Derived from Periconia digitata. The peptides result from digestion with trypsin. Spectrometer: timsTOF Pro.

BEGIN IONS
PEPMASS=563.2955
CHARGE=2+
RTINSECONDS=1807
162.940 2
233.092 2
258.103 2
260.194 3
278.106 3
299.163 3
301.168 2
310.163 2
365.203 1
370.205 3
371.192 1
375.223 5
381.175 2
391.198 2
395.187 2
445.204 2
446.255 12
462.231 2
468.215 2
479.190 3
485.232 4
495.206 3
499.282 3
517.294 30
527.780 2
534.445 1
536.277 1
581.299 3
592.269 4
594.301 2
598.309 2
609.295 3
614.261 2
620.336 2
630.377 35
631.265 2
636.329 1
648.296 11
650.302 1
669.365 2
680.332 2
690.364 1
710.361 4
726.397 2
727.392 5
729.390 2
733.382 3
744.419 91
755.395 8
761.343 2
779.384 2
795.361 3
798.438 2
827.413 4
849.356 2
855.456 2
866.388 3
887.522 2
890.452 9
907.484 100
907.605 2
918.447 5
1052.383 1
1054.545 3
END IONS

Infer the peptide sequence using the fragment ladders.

The neutral mass of the precursor (m/z 563.2955, 2+) is 1124.576 Da.

Starting from water plus a proton (19.018), the y series reads from the C-terminus:
y2 260.194: +241.176 = a gap that could be K + L/I
y3 375.223: +115.029 = D
y4 446.255: +71.032 = A
y5 517.294: +71.039 = A
y6 630.377: +113.083 = L/I
y7 744.419: +114.042 = N
y8 907.484: +163.065 = Y
y9 1054.545: +147.061 = F
Step from the last y ion to MH+: 71.04 = A

b ladder from the N-terminus, baseline proton = 1.007:
b 609.295: +608.288 = a gap, left open
b 680.332: +71.037 = A
b 866.388: +186.056 = a gap that could be A + D, or E + G
Delta mass, final b ion to full peptide (MH+ minus water): 241.19 = a gap that could be K + L/I

Reading, N- to C-terminus: AFYNLAAD<gap 241.176> (unresolved stretches are given as masses). Any L could be I.

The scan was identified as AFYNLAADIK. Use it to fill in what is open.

241.176 = IK (calculated 241.179)
Peptide mass: 1124.587 Da (calculated).

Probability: 99%
Identified fragments: y8 (907.484), y7 (744.419), y6 (630.377), y5 (517.294), y4 (446.255), y8-NH3 (890.452), y3 (375.223), y7-NH3 (727.392), b5-NH3 (592.269), y9 (1054.545), b8 (866.388), a5 (581.299), b5 (609.295), b4-NH3 (479.190), NLAA internal (370.205), y5-H2O (499.282), y2 (260.194), YNLA internal (462.231), b6 (680.332), y7-H2O (726.397), b8-NH3 (849.356), y9^2+ (527.780), LAAD internal (371.192)